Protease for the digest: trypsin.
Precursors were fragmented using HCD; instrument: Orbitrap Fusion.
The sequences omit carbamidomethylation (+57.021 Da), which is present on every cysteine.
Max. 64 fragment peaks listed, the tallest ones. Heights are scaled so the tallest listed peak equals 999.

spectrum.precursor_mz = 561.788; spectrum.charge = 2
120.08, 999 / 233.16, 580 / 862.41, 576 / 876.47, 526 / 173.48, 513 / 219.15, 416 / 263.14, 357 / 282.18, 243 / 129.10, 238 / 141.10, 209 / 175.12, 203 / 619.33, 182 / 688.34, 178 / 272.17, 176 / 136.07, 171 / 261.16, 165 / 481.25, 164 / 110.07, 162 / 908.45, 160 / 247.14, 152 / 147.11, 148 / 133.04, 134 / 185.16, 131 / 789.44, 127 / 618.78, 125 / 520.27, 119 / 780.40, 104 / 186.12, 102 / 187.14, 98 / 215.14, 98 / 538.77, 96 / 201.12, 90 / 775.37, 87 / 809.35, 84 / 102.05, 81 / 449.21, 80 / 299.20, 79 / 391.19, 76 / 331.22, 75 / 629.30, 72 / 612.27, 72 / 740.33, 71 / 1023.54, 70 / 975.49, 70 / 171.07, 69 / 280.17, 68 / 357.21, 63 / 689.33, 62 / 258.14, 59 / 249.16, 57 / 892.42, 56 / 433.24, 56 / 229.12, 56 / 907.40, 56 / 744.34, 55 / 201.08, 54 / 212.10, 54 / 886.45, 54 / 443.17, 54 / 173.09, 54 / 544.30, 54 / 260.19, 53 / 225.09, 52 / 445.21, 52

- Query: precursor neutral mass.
  1121.561 Da [(m/z − 1.00728) × 2].

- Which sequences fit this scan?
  {"FLSSPTDEVK": "99%"}

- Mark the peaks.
  102.05 = imm E, 120.08 = imm F, 129.10 = y1-H2O, 147.11 = y1, 233.16 = a2, 261.16 = b2, 357.21 = y3-H2O, 443.17 = int(PTDE), 688.34 = y6, 775.37 = y7, 862.41 = y8, 975.49 = y9
Likely also present: VFSGIVSTGQK, charge 2, m/z 561.81; its peaks: 247.14 = b2, 391.19 = b4, 520.27 = y5, 619.33 = y6, 789.44 = y8, 876.47 = y9, 1023.54 = y10